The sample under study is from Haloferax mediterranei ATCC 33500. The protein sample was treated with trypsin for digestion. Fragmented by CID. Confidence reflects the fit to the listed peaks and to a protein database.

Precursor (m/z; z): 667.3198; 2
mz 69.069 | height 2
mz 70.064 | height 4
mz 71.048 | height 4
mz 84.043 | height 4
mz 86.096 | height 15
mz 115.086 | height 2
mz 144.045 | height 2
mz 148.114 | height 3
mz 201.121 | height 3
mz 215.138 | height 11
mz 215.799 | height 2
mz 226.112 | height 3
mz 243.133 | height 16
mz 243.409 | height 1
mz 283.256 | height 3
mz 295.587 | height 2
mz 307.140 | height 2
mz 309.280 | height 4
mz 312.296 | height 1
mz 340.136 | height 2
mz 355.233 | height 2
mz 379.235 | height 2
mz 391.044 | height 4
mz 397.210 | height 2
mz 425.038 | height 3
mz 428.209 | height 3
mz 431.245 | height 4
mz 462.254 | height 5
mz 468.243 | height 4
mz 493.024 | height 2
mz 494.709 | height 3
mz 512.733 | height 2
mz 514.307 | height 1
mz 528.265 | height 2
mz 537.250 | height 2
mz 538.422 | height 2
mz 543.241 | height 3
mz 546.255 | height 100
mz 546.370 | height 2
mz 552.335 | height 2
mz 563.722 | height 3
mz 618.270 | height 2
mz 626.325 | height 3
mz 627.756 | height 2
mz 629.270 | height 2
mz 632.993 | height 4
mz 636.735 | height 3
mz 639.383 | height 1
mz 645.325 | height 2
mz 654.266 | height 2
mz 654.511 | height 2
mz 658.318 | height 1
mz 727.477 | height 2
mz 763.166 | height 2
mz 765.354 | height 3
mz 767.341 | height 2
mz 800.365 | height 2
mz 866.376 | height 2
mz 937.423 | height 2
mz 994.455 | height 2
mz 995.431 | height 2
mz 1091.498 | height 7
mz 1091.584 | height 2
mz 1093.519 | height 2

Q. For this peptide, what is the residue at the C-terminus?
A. K, lysine.

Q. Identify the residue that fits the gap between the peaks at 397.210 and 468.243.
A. The gap comes to 71.033. The residue that fits is alanine (A), residue mass 71.037.

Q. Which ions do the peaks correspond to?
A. 307.140 y2; 765.354 y6; 866.376 y7; 937.423 y8; 994.455 y9; 1091.498 y10; 546.255 y10++; 243.133 b2; 397.210 b4; 468.243 b5; 537.250 y10-H2O++; 215.138 a2; 658.318 parent-H2O++; 543.241 int(PGATTD); 70.064 immonium P; 84.043 immonium E-H2O; 86.096 immonium L/I

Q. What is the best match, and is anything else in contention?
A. IEPGATTDEIC[Carbamidomethyl]K (0.99)